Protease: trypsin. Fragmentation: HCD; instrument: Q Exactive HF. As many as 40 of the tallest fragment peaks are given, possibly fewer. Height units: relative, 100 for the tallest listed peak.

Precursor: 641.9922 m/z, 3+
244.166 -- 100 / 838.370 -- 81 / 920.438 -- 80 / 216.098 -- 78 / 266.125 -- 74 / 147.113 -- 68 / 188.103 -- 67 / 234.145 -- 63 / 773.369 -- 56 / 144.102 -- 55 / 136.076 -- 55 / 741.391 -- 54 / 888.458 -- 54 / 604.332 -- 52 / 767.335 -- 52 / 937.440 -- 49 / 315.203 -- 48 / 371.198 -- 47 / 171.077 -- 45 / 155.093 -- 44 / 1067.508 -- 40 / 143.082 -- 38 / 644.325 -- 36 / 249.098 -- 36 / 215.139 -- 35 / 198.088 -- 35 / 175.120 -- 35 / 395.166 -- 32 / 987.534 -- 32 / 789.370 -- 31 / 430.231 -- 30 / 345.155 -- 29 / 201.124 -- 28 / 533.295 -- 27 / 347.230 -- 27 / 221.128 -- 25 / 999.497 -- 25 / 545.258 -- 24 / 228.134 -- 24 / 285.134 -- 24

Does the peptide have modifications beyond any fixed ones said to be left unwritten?
No reportable modification.

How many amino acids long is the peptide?
18 residues in total.

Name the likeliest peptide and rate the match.
- HQLDSADAVVFHAADISK	0.99

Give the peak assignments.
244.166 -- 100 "n/a" / 838.370 -- 81 "b8" / 920.438 -- 80 "n/a" / 216.098 -- 78 "n/a" / 266.125 -- 74 "b2" / 147.113 -- 68 "y1" / 188.103 -- 67 "n/a" / 234.145 -- 63 "y2" / 773.369 -- 56 "n/a" / 144.102 -- 55 "n/a" / 136.076 -- 55 "n/a" / 741.391 -- 54 "y7" / 888.458 -- 54 "y8" / 604.332 -- 52 "y6" / 767.335 -- 52 "b7" / 937.440 -- 49 "b9" / 315.203 -- 48 "n/a" / 371.198 -- 47 "y7++" / 171.077 -- 45 "n/a" / 155.093 -- 44 "n/a" / 1067.508 -- 40 "n/a" / 143.082 -- 38 "int. AA" / 644.325 -- 36 "n/a" / 249.098 -- 36 "b2-NH3" / 215.139 -- 35 "n/a" / 198.088 -- 35 "n/a" / 175.120 -- 35 "n/a" / 395.166 -- 32 "int. HAAD" / 987.534 -- 32 "y9" / 789.370 -- 31 "b15++" / 430.231 -- 30 "n/a" / 345.155 -- 29 "n/a" / 201.124 -- 28 "int. IS" / 533.295 -- 27 "y5" / 347.230 -- 27 "y3" / 221.128 -- 25 "n/a" / 999.497 -- 25 "n/a" / 545.258 -- 24 "n/a" / 228.134 -- 24 "n/a" / 285.134 -- 24 "int. FH"
Looks chimeric with: NTFFEVDDAPK, charge 2, m/z 641.80; its peaks: b2 216.098, y2 244.166, y3 315.203, y4 430.231, y5 545.258, y6 644.325, y7 773.369, y8 920.438, y9 1067.508